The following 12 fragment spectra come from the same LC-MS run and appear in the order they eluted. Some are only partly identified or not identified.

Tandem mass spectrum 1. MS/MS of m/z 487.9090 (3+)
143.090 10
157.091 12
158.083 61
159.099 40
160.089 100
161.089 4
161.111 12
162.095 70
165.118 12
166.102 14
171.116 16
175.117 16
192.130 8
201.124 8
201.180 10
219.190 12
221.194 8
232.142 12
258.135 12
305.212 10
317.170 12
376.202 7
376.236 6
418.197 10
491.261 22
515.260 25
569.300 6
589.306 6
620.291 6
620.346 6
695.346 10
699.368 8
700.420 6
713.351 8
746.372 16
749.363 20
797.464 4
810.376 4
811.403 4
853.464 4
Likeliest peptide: (itraq8)-ADEEPTPADGR - confident
Modified residues: an iTRAQ 8-plex tag on the N-terminus
Formula: C53[13C]7H96N17[15N]O24
Monoisotopic mass: 1460.7050 Da
Share of listed intensity explained: 19%
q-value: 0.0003
Marked peaks: 175.117 -> y1, 232.142 -> y2, 258.135 -> y5 2+, 305.212 -> whole tag, 418.197 -> y4, 515.260 -> y5, 695.346 -> y7-H2O, 713.351 -> y7, 749.363 -> b4

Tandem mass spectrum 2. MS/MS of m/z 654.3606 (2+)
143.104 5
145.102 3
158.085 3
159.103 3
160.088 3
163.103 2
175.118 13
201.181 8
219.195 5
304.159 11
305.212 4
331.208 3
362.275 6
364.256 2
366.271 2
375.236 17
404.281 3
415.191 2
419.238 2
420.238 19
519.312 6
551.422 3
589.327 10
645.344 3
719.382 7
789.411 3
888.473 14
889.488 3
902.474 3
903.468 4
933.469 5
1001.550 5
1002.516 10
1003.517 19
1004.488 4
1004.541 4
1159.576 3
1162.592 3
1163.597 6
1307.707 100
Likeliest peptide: (itraq8)-DVAEVDTVR - confident
Modified residues: an iTRAQ 8-plex tag on the N-terminus
Formula: C48[13C]7H94N15[15N]O20
Monoisotopic mass: 1306.7035 Da
Share of listed intensity explained: 61%
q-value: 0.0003
Marked peaks: 175.118 -> y1, 305.212 -> whole tag, 375.236 -> y3, 420.238 -> b1, 519.312 -> b2, 589.327 -> y5, 645.344 -> precursor-H2O 2+, 719.382 -> b4, 789.411 -> y7, 888.473 -> y8, 933.469 -> b6, 1307.707 -> precursor

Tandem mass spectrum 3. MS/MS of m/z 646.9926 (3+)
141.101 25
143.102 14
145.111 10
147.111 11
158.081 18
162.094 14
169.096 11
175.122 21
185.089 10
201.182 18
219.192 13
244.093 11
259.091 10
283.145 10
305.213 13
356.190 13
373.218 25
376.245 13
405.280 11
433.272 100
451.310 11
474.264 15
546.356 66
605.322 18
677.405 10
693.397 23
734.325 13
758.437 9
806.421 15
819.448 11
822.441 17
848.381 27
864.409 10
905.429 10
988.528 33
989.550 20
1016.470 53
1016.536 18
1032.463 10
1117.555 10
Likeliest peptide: (itraq8)-QLM(ox)ETPANEMTPTR - confident
Modified residues: an iTRAQ 8-plex tag on the N-terminus and oxidation on M3
Formula: C73[13C]7H135N22[15N]O28S2
Monoisotopic mass: 1937.9494 Da
Share of listed intensity explained: 57%
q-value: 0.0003
Marked peaks: 141.101 -> int(PA-CO), 169.096 -> int(PA), 175.122 -> y1, 244.093 -> int(NE), 305.213 -> whole tag, 356.190 -> y3-NH3, 373.218 -> y3, 405.280 -> a1, 433.272 -> b1, 474.264 -> y4, 546.356 -> b2, 693.397 -> b3, 758.437 -> b4-CH4SO, 822.441 -> b4, 848.381 -> y7, 1016.470 -> y9

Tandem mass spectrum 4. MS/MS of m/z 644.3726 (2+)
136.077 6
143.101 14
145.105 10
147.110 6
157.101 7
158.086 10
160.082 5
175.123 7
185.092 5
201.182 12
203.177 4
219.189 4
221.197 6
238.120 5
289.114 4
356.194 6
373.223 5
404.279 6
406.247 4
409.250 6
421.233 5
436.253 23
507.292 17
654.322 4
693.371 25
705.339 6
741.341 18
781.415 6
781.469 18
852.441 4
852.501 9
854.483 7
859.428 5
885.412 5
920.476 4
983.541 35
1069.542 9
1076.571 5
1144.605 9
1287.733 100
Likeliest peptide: (itraq8)-MAPTPIPTR - probable
Modified residues: an iTRAQ 8-plex tag on the N-terminus
Formula: C50[13C]7H98N15[15N]O15S
Monoisotopic mass: 1286.7323 Da
Share of listed intensity explained: 19%
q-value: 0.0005
Marked peaks: 175.123 -> y1, 356.194 -> y3-NH3, 373.223 -> y3, 436.253 -> b1, 507.292 -> b2, 781.469 -> y7, 852.501 -> y8

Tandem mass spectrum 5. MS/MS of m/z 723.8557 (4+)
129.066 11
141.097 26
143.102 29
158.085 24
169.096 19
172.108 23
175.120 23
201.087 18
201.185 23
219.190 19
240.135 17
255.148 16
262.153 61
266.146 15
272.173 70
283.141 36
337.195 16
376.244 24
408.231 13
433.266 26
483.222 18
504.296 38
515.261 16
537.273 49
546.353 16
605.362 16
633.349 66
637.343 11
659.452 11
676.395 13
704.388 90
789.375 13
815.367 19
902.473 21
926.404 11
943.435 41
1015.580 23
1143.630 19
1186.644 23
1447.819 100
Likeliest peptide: (itraq8)-AQEAPGQAEPPAAAEVQGAGNENEPR - probable
Modified residues: an iTRAQ 8-plex tag on the N-terminus
Formula: C113[13C]7H190N37[15N]O45
Monoisotopic mass: 2891.3952 Da
Share of listed intensity explained: 42%
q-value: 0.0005
Marked peaks: 175.120 -> y1, 240.135 -> int(PAA), 255.148 -> y2-NH3, 272.173 -> y2, 283.141 -> int(PGQ), 376.244 -> b1, 483.222 -> int(PGQAE), 515.261 -> y4, 605.362 -> a3, 633.349 -> b3, 676.395 -> a4, 704.388 -> b4, 815.367 -> y7, 926.404 -> y9-NH3, 943.435 -> y9

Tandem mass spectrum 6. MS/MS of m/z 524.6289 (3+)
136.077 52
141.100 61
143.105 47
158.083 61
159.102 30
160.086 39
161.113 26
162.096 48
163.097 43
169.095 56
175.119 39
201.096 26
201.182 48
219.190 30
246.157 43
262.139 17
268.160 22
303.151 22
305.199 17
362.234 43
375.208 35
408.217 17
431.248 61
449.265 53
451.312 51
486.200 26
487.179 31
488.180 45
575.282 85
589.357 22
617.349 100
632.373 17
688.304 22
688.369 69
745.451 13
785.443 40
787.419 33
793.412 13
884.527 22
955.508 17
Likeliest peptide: (itraq8)-GSPAPAVLAEEAR - confident
Modified residues: an iTRAQ 8-plex tag on the N-terminus
Formula: C61[13C]7H114N19[15N]O22
Monoisotopic mass: 1570.8622 Da
Share of listed intensity explained: 43%
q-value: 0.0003
Marked peaks: 175.119 -> y1, 246.157 -> y2, 362.234 -> b1, 375.208 -> y11 3+, 431.248 -> b2-H2O, 449.265 -> b2, 575.282 -> y5, 589.357 -> a4, 617.349 -> b4, 688.369 -> y6, 785.443 -> b6, 787.419 -> y7, 884.527 -> b7, 955.508 -> y9

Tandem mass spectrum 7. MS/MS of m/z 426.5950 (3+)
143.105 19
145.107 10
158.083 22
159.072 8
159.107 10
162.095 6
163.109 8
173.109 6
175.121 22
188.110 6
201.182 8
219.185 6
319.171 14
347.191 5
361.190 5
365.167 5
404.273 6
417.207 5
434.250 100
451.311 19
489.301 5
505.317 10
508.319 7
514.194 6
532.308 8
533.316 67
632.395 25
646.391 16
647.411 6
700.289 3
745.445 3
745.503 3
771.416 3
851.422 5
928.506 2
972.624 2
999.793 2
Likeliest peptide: (itraq8)-EVVIVSATR - probable
Modified residues: an iTRAQ 8-plex tag on the N-terminus
Formula: C49[13C]7H100N15[15N]O17
Monoisotopic mass: 1276.7658 Da
Share of listed intensity explained: 52%
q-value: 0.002
Marked peaks: 175.121 -> y1, 417.207 -> y4-NH3, 434.250 -> b1, 533.316 -> b2, 632.395 -> b3, 646.391 -> y6, 745.445 -> y7

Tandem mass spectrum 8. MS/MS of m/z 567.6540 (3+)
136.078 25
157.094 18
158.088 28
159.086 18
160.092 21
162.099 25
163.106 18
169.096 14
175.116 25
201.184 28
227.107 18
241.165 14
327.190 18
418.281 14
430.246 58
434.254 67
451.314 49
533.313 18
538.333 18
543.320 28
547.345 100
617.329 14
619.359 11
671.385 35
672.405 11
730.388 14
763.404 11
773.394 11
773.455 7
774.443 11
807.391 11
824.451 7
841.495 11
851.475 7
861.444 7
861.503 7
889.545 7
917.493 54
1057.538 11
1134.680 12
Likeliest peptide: (itraq8)-ELPESGIQLGTPR - confident
Modified residues: an iTRAQ 8-plex tag on the N-terminus
Formula: C67[13C]7H125N20[15N]O24
Monoisotopic mass: 1699.9412 Da
Share of listed intensity explained: 46%
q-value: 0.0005
Marked peaks: 175.116 -> y1, 327.190 -> y6-H2O 2+, 430.246 -> y4, 434.254 -> b1, 543.320 -> y5, 547.345 -> b2, 671.385 -> y6, 824.451 -> y8-NH3, 841.495 -> y8, 917.493 -> b6

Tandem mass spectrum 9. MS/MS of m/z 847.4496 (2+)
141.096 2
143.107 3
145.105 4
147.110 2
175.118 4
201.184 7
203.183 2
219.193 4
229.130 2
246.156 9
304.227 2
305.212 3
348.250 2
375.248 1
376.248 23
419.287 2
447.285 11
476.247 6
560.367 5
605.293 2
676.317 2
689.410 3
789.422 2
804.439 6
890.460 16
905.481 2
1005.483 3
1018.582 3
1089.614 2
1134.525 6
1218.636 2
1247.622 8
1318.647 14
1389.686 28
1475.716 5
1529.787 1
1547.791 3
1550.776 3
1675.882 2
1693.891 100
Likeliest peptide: (itraq8)-AALEDTLAETEAR - confident
Modified residues: an iTRAQ 8-plex tag on the N-terminus
Formula: C64[13C]7H120N19[15N]O27
Monoisotopic mass: 1692.8837 Da
Share of listed intensity explained: 77%
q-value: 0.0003
Marked peaks: 175.118 -> y1, 229.130 -> y2-NH3, 246.156 -> y2, 305.212 -> whole tag, 348.250 -> a1, 376.248 -> b1, 419.287 -> a2, 447.285 -> b2, 476.247 -> y4, 560.367 -> b3, 605.293 -> y5, 676.317 -> y6, 689.410 -> b4, 789.422 -> y7, 804.439 -> b5, 890.460 -> y8, 905.481 -> b6, 1005.483 -> y9, 1018.582 -> b7, 1089.614 -> b8, 1134.525 -> y10, 1218.636 -> b9, 1247.622 -> y11, 1318.647 -> y12, 1693.891 -> precursor

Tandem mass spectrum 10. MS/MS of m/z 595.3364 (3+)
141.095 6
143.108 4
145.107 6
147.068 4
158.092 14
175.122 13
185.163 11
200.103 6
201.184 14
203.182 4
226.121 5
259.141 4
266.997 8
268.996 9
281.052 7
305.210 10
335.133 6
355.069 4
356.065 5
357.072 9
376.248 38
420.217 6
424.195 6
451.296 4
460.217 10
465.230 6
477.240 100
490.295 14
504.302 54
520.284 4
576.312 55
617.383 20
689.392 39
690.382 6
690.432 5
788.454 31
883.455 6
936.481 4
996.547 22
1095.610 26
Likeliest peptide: (itraq8)-ATVDLDTFLVVMR - probable
Modified residues: an iTRAQ 8-plex tag on the N-terminus
Formula: C73[13C]7H134N19[15N]O23S
Monoisotopic mass: 1782.9857 Da
Share of listed intensity explained: 21%
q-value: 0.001
Marked peaks: 158.092 -> y1-NH3, 376.248 -> b1, 504.302 -> y4, 617.383 -> y5

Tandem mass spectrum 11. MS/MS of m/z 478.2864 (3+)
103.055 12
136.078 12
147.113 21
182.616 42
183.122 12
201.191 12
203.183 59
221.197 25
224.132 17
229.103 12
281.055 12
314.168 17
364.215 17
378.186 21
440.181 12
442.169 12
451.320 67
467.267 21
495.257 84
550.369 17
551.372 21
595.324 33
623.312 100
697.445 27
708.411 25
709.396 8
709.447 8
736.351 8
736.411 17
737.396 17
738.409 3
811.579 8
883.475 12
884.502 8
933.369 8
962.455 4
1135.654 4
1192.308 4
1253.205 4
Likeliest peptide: (itraq8)-NGLM(ox)FVK(itraq8) - likely; (itraq8)-NGM(ox)LFVK(itraq8) - unlikely
The order of two neighbouring residues is in doubt.
Marked peaks for the leading candidate: 451.320 -> y1, 697.445 -> y3, 736.411 -> b4, 883.475 -> b5

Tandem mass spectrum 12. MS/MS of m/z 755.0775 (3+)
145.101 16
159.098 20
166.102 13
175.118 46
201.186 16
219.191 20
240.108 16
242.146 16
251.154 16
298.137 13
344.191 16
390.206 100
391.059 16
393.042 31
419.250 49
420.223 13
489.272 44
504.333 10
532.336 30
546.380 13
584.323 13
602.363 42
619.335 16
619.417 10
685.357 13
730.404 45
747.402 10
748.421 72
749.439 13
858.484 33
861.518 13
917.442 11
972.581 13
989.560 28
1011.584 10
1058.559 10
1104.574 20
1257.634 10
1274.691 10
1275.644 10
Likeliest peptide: (itraq8)-NLSELQDTSLQQLVSQR - confident
Modified residues: an iTRAQ 8-plex tag on the N-terminus
Formula: C88[13C]7H163N28[15N]O34
Monoisotopic mass: 2262.2122 Da
Share of listed intensity explained: 59%
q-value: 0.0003
Marked peaks: 175.118 -> y1, 390.206 -> y3, 419.250 -> b1, 489.272 -> y4, 532.336 -> b2, 602.363 -> y5, 730.404 -> b4-H2O, 748.421 -> b4, 858.484 -> y7, 989.560 -> b6, 1104.574 -> b7, 1257.634 -> y11-NH3, 1274.691 -> y11, 1275.644 -> b9-NH3

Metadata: The sample originates from Homo sapiens. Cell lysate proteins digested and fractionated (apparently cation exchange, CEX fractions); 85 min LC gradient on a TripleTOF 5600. Proteins were cut into peptides with trypsin. The experiment used TripleTOF 5600 as its mass spectrometer.